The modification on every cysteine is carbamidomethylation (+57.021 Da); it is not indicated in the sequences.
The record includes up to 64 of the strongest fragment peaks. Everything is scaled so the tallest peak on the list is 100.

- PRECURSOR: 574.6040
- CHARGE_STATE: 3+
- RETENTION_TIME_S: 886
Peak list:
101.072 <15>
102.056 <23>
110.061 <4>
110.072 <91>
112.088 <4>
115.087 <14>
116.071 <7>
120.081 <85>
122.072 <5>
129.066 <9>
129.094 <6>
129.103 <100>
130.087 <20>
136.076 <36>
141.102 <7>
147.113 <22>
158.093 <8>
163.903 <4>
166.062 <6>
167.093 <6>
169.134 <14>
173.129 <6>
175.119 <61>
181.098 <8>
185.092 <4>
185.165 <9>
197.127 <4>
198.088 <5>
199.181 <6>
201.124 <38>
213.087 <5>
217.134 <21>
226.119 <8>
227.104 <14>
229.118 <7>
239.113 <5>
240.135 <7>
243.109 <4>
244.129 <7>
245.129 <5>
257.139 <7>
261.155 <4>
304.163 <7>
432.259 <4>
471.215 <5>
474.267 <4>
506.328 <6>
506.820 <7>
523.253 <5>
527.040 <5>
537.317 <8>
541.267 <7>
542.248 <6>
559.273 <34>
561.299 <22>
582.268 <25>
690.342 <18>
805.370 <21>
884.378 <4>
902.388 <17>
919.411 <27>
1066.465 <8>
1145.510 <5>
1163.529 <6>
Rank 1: KDLSDPFNDEEKER (99%)
Chemical formula: C72H112N20O29
Precursor error: -0.1 ppm
Explained intensity: 51%
Bond coverage: 9 of 13
Neutral mass: 1720.790 Da
Peaks accounted for: 175.119 is y1, 304.163 is y2, 432.259 is y3, 561.299 is y4, 690.342 is y5, 805.370 is y6, 919.411 is y7, 1163.529 is y9, 582.268 is y9++, 244.129 is b2, 559.273 is b5, 158.093 is y1-NH3, 902.388 is y7-NH3, 1145.510 is y9-H2O, 226.119 is b2-H2O, 227.104 is b2-NH3, 541.267 is b5-H2O, 542.248 is b5-NH3, 173.129 is internal-LS-CO, 185.092 is internal-DP-CO, 201.124 is internal-LS, 213.087 is internal-DP, 217.134 is internal-PF-CO, 229.118 is internal-DL, 245.129 is internal-PF, 102.056 is imm E, 112.088 is imm R-NH3, 120.081 is imm F

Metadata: organism=Homo sapiens. Sample conditions: strain: HUVEC (primary human umbilical vein endothelial cells); material: endothelial cells; treatment: interleukin 1-beta; extract: nuclear protein fraction; method: label-free DDA, Q Exactive. Proteolytic enzyme: trypsin. Fragmentation by HCD.